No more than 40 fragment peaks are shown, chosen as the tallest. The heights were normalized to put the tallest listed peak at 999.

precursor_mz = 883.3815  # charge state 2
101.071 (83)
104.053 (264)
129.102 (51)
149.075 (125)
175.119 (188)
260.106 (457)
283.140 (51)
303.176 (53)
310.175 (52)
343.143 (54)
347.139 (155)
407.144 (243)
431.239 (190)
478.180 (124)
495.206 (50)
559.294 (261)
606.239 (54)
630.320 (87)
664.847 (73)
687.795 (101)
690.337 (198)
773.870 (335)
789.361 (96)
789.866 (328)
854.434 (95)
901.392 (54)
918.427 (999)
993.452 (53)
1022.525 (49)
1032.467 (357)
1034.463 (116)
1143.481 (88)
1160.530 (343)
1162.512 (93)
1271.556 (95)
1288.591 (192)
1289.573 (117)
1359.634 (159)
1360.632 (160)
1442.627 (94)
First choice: MQM(ox)AQQNPMMQQQR
ID confidence: confident, 99%
PTMs: oxidation on M3
Formula: C68H116N24O23S4
Calculated mass: 1764.7528 Da
Error: -2.5 ppm
Explained intensity: 71%
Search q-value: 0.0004
Neutral mass: 1764.748 Da
Peak labels: 175.119 y(1) | 303.176 y(2) | 431.239 y(3) | 559.294 y(4) | 690.337 y(5) | 918.427 y(7) | 1032.467 y(8) | 1160.530 y(9) | 1288.591 y(10) | 1359.634 y(11) | 260.106 b(2) | 407.144 b(3) | 478.180 b(4) | 606.239 b(5) | 901.392 y(7)-NH3 | 1271.556 y(10)-NH3 | 343.143 b(3)-CH4SO | 1143.481 b(10)-CH4SO | 347.139 int. QM(ox)A | 101.071 Imm-Q | 104.053 Imm-M | 1360.632 y(11) 13C

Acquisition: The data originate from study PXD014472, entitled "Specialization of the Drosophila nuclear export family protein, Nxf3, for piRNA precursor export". Organism of origin: Drosophila melanogaster. Sample details: strain: w1118; material: ovary; genotype: wild type (control); time: 3-5 days old; treatment: Nxf3 immunoprecipitation; extract: anti-Nxf3 immunoprecipitate, on-bead trypsin digest. Peptides were generated by digestion with trypsin. Instrument and fragmentation method: Q Exactive HF, HCD.